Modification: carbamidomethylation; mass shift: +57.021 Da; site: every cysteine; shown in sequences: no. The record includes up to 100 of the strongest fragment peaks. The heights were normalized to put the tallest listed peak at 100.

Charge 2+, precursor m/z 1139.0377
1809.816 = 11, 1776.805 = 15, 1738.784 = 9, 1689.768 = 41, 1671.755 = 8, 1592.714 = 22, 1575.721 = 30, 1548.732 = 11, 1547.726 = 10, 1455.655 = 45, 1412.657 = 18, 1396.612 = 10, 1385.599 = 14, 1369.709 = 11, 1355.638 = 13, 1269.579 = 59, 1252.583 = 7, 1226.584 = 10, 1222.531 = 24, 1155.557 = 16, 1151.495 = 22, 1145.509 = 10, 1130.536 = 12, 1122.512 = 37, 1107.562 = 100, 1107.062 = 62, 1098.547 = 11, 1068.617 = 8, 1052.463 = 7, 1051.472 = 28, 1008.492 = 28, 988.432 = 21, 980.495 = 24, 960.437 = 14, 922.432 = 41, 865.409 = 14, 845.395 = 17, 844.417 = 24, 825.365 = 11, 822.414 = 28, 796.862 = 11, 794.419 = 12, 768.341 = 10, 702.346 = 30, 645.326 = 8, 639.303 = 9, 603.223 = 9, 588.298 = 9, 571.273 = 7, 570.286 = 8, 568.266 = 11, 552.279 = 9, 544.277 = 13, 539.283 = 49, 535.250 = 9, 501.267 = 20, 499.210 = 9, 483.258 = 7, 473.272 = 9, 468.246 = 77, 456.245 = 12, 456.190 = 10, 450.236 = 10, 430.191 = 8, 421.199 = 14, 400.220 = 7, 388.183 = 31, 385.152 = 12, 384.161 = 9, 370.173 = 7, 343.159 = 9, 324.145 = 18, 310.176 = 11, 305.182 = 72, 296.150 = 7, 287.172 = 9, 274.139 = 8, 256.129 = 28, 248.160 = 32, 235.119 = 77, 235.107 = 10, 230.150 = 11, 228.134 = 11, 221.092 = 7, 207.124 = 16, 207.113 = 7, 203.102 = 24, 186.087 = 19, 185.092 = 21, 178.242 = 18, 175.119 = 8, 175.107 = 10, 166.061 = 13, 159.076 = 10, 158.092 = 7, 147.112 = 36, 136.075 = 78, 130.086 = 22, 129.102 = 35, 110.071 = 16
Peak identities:
Imm-H	110.07
y1-H2O	129.10
y1-NH3	130.09
Imm-Y	136.08
y1	147.11
internal AN-CO	158.09
internal GT	159.08
a2	175.11
b2-H2O	185.09
internal AN	186.09
b2	203.10
internal YA-CO	207.11
internal PH-CO	207.12
internal GY	221.09
internal NL	228.13
y2-H2O	230.15
internal YA	235.11
internal PH	235.12
y2	248.16
b3-H2O	256.13
b3	274.14
y3-H2O	287.17
internal HW-CO	296.15
y3	305.18
internal HW	324.15
b4-H2O	370.17
b4	388.18
internal TANL	400.22
internal PHW	421.20
y4-H2O	450.24
y4	468.25
a5	473.27
b5-H2O	483.26
b5	501.27
y5	539.28
internal PHWF	568.27
b6-H2O	570.29
b6-NH3	571.27
b6	588.30
internal PHWFA	639.30
y6	702.35
internal PHWFAE	768.34
a8	794.42
y13++	796.86
b8	822.41
y14++	845.40
y7	865.41
y8	922.43
a9	980.50
b9	1008.49
y9	1051.47
y10	1122.51
b10	1155.56
b11	1226.58
y11	1269.58
b12	1355.64
b13	1412.66
y12	1455.66
a14	1547.73
a14 isotope	1548.73
b14	1575.72
y13	1592.71
y14-H2O	1671.76
y14	1689.77
b15	1738.78
y15	1776.81
b16	1809.82
Candidate sequences:
- TTANLSPHWFAEGYYAYGTK: near certain, 99%
PTMs: none | Molecular formula: C107H145N25O31 | Calculated monoisotopic mass: 2276.0538 Da | Explained intensity: 73% | Residues the ladder does not order: none

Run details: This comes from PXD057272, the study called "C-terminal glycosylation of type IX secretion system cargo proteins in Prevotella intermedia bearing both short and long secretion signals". The sample analysed here came from Prevotella intermedia ATCC 25611 = DSM 20706. Recorded for this sample: strain: ATCC 25611; medium: brain-heart infusion and tryptic soy broth with hemin, vitamin K and cysteine; time: 24 h growth. Proteolytic enzyme: trypsin. Recorded on Orbitrap Fusion Lumos.